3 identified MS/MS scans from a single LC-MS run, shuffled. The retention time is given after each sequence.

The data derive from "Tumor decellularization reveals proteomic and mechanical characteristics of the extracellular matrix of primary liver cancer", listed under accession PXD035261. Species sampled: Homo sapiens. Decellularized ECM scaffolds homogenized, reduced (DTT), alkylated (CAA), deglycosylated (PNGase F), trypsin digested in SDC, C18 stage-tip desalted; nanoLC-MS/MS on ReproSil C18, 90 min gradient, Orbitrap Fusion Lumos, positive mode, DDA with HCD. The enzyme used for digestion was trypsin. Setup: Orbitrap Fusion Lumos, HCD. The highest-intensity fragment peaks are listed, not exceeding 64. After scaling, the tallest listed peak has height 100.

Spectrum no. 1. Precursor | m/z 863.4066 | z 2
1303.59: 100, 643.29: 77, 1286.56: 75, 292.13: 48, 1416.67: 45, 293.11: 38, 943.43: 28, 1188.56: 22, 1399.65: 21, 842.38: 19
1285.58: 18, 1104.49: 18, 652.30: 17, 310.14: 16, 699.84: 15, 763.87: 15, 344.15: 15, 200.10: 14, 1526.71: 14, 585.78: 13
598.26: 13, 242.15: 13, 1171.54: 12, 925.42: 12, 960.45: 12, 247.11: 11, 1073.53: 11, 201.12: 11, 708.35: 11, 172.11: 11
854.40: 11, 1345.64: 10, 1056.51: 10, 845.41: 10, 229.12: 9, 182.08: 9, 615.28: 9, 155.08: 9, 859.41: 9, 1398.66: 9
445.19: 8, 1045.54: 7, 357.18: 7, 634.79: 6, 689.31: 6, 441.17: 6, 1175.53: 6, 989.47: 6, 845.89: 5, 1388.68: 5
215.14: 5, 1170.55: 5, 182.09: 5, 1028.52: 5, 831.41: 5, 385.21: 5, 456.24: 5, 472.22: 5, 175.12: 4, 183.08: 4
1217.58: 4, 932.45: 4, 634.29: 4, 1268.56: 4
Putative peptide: QAGSDRPFTLDDLQY [confident, 99%]
Peak annotations: 172.11 -> a2 | 182.08 -> y1 | 182.09 -> b2-H2O | 183.08 -> b2-NH3 | 200.10 -> b2 | 201.12 -> int. LD-CO | 215.14 -> int. TL | 229.12 -> int. LD | 242.15 -> int. LQ | 292.13 -> y2-H2O | 293.11 -> y2-NH3 | 310.14 -> y2 | 344.15 -> int. LDD | 357.18 -> int. DLQ | 441.17 -> b5-H2O | 445.19 -> int. TLDD | 472.22 -> b9-NH3^2 | 585.78 -> b11-H2O^2 | 598.26 -> b6-NH3 | 615.28 -> b6 | 643.29 -> b12-H2O^2 | 652.30 -> b12^2 | 689.31 -> int. PFTLDD | 699.84 -> b13-H2O^2 | 763.87 -> y13^2 | 831.41 -> a8 | 842.38 -> b8-NH3 | 854.40 -> prec-H2O^2 | 859.41 -> b8 | 932.45 -> a9 | 943.43 -> b9-NH3 | 960.45 -> b9 | 1045.54 -> a10 | 1056.51 -> b10-NH3 | 1073.53 -> b10 | 1170.55 -> b11-H2O | 1171.54 -> b11-NH3 | 1188.56 -> b11 | 1285.58 -> b12-H2O | 1286.56 -> b12-NH3 | 1303.59 -> b12 | 1388.68 -> a13 | 1398.66 -> b13-H2O | 1399.65 -> b13-NH3 | 1416.67 -> b13 | 1526.71 -> y13
tR = 46.8 min

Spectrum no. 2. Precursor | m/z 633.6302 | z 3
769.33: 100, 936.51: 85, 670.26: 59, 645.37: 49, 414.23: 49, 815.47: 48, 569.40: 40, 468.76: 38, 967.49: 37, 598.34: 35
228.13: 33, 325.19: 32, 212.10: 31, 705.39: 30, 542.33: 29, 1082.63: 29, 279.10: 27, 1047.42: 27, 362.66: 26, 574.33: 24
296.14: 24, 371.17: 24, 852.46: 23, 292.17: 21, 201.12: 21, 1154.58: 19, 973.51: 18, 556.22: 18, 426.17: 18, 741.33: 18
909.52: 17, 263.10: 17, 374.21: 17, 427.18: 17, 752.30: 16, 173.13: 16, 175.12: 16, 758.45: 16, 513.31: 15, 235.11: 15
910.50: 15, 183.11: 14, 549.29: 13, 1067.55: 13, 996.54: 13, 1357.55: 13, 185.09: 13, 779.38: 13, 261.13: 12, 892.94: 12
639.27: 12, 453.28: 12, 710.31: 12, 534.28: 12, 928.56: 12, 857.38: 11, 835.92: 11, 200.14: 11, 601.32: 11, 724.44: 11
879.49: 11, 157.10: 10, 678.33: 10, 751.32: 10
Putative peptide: GTHMENVYDFYKPNLA [confident, 99%]
Peak annotations: 296.14 -> b3 | 325.19 -> int. PNL | 414.23 -> y4 | 426.17 -> int. YDF | 427.18 -> b4 | 453.28 -> int. KPNL | 542.33 -> y5 | 556.22 -> b5 | 670.26 -> b6 | 705.39 -> y6 | 741.33 -> a7 | 751.32 -> b7-H2O | 752.30 -> b7-NH3 | 769.33 -> b7 | 852.46 -> y7 | 967.49 -> y8 | 1047.42 -> b9 | 1357.55 -> b11
tR = 42.5 min

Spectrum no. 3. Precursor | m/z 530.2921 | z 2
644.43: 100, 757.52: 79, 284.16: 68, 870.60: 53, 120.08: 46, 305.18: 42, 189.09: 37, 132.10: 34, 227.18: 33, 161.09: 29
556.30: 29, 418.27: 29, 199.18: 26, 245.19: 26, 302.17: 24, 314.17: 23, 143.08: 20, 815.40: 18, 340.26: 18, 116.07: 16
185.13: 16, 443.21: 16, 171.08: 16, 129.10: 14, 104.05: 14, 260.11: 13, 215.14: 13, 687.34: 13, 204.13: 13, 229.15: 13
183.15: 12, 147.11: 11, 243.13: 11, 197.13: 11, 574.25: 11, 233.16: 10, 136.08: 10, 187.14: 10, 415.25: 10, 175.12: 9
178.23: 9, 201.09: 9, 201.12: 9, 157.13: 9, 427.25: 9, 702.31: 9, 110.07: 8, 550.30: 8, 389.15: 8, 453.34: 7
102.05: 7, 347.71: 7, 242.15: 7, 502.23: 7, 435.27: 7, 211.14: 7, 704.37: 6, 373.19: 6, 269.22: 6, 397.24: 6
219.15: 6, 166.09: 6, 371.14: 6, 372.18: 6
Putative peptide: IAELEMQLL [confident, 99%]
Peak annotations: 102.05 -> Imm-E | 104.05 -> Imm-M | 132.10 -> y1 | 157.13 -> a2 | 185.13 -> b2 | 227.18 -> y2-H2O | 245.19 -> y2 | 314.17 -> b3 | 427.25 -> b4 | 556.30 -> b5 | 687.34 -> b6 | 815.40 -> b7
tR = 55.9 min